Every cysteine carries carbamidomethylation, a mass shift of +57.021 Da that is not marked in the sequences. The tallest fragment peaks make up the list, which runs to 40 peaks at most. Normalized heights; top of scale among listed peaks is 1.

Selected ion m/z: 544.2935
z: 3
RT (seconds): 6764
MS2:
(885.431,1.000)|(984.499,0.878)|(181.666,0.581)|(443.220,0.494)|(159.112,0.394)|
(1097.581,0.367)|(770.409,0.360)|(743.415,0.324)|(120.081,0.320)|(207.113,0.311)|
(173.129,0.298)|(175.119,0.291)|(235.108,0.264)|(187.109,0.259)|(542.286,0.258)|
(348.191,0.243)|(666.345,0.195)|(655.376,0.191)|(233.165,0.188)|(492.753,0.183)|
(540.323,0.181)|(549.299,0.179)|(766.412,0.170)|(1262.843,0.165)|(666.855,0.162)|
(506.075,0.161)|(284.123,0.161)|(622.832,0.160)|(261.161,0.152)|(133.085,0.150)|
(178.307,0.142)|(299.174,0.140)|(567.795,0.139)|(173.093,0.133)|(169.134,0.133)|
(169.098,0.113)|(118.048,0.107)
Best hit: VSLSFLVDDLVMHR
Match confidence: high
Close rivals: n/a
PTMs: none; Precursor error: +2.3 ppm; Backbone bonds with an ion: 12 of 13; Observed mass: 1629.859 Da
Peaks accounted for: 120.081 -> Imm-F | 159.112 -> a2 | 169.098 -> b2-H2O | 175.119 -> y1 | 187.109 -> b2 | 207.113 -> SF-CO internal | 233.165 -> FL-CO internal | 235.108 -> SF internal | 261.161 -> FL internal | 443.220 -> y3 | 492.753 -> y8^2 | 542.286 -> y4 | 549.299 -> y9^2 | 622.832 -> y10^2 | 655.376 -> y5 | 666.345 -> y11^2 | 766.412 -> y13^2 | 770.409 -> y6 | 885.431 -> y7 | 984.499 -> y8 | 1097.581 -> y9

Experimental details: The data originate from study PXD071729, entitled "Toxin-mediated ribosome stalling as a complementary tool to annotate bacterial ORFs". Derived from Mycobacterium tuberculosis H37Rv. The digestion used trypsin. The data come from Orbitrap Eclipse.